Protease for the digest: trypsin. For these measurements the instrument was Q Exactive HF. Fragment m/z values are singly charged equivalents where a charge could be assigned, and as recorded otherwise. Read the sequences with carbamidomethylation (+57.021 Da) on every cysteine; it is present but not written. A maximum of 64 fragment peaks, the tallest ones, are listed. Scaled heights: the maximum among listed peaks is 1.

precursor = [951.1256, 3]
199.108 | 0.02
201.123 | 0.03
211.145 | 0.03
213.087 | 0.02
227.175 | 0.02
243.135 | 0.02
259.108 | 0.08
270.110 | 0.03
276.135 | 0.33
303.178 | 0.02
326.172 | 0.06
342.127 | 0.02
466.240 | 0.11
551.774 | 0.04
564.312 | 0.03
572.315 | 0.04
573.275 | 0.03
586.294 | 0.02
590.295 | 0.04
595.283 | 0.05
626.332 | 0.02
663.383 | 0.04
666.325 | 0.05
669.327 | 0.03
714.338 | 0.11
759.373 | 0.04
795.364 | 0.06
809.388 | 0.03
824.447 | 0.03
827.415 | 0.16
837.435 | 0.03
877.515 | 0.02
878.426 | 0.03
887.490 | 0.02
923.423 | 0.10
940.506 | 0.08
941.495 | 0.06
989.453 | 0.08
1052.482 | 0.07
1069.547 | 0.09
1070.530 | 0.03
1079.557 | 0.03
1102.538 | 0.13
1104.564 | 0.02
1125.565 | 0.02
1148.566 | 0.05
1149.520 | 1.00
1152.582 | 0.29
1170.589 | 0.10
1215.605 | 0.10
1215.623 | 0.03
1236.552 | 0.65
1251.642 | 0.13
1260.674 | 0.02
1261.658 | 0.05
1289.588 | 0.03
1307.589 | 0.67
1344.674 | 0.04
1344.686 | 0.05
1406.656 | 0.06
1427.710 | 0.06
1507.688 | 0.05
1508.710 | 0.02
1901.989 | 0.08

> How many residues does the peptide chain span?
25 amino acid residues.

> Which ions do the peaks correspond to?
303.178 is y2 +QR, 466.240 is y3 +Y, 595.283 is y4 +E, 666.325 is y5 +A, 795.364 is y6 +E, 923.423 is y7 +Q, 1052.482 is y8 +E, 1149.520 is y9 +P, 1236.552 is y10 +S, 1307.589 is y11 +A, 1406.656 is y12 +V, 1507.688 is y13 +T, 276.135 is b2 +FQ, 759.373 is b7, 989.453 is b9 +TE, 1102.538 is b10 +I, 1215.623 is b11 +L, 1344.674 is b12 +E, 1289.588 is y11-H2O, 259.108 is b2-NH3, 1427.710 is b13-H2O, 201.123 is int(TV), 227.175 is int(IL), 243.135 is int(EI), 270.110 is int(PGD)

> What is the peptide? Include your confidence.
FQPGDTLTEILETVASPEQEAEYQR
ID confidence: confident, 99%
Other candidates: none in contention